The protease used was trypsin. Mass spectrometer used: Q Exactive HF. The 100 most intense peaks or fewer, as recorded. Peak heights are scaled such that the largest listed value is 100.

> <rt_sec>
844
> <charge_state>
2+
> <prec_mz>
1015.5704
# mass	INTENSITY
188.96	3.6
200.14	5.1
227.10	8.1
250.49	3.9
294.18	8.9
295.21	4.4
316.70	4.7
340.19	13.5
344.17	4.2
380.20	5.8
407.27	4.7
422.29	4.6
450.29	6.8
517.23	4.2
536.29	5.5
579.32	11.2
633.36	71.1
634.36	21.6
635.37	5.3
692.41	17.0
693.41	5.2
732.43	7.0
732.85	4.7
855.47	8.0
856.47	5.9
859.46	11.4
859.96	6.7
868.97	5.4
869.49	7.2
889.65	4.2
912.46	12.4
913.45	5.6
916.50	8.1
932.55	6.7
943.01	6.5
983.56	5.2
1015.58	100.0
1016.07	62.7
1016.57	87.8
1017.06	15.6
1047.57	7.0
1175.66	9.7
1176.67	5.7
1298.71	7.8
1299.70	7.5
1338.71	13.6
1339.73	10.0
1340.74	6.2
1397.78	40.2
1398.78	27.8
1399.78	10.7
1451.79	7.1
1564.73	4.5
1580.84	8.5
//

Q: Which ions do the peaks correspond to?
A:
294.18  y2 +FK
407.27  y3 +L
633.36  y5 +PE
732.43  y6 +V
932.55  y8 +TV
1047.57  y9 +D
1175.66  y10 +K
1338.71  y11 +Y
1451.79  y12 +I
1580.84  y13 +E
859.46  y14++ +H
200.14  b2 +AK
450.29  b4 +LH
579.32  b5 +E
692.41  b6 +I
855.47  b7 +Y
983.56  b8 +K
1298.71  b11 +DTV
1397.78  b12 +V
868.97  b15++ +PEL
295.21  b3-H2O
422.29  a4
227.10  PE internal
340.19  PEL internal
634.36  y5 isotope
635.37  y5 2nd isotope
693.41  b6 isotope
856.47  b7 isotope
859.96  y14++ isotope
1176.67  y10 isotope
1339.73  y11 isotope
1398.78  b12 isotope
1399.78  b12 2nd isotope

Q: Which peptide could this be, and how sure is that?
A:
1. AKLHEIYKDTVVPELFK (high)